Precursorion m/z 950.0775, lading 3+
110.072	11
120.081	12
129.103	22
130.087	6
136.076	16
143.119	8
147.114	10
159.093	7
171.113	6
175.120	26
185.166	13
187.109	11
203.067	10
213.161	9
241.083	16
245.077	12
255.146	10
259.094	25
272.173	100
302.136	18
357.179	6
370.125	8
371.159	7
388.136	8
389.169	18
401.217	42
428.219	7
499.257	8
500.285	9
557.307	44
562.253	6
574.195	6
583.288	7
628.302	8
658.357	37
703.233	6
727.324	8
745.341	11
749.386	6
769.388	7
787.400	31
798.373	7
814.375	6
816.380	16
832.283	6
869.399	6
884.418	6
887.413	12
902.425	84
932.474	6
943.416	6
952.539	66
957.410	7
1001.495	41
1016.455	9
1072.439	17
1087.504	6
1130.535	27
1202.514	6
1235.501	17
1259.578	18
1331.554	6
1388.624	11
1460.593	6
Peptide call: SDVSPSTAAAEADEEEEEVDETGVEPR [high, 99%]
Modified residues: none
Formula: C114H178N30O55
Theoretical neutral mass: 2847.2054 Da
Explained intensity: 70%
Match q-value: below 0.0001
Fragment annotation: 175.120 = y1 | 187.109 = int(VS) | 203.067 = b2 | 241.083 = int(EE-18) | 245.077 = int(DE) | 255.146 = y2-17 | 259.094 = int(EE) | 272.173 = y2 | 302.136 = b3 | 357.179 = int(PSTA) | 370.125 = int(EEE-18) | 371.159 = b4-18 | 388.136 = int(EEE) | 389.169 = b4 | 401.217 = y3 | 428.219 = int(PSTAA) | 500.285 = y4 | 557.307 = y5 | 658.357 = y6 | 727.324 = b8-18 | 745.341 = b8 | 769.388 = y7-18 | 787.400 = y7 | 798.373 = b9-18 | 816.380 = b9 | 869.399 = b10-18 | 884.418 = y8-18 | 887.413 = b10 | 902.425 = y8 | 1001.495 = y9 | 1016.455 = b11 | 1087.504 = b12 | 1130.535 = y10 | 1202.514 = b13 | 1259.578 = y11 | 1388.624 = y12

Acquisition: Proteins were cut into peptides with trypsin. Fragmentation technique: HCD.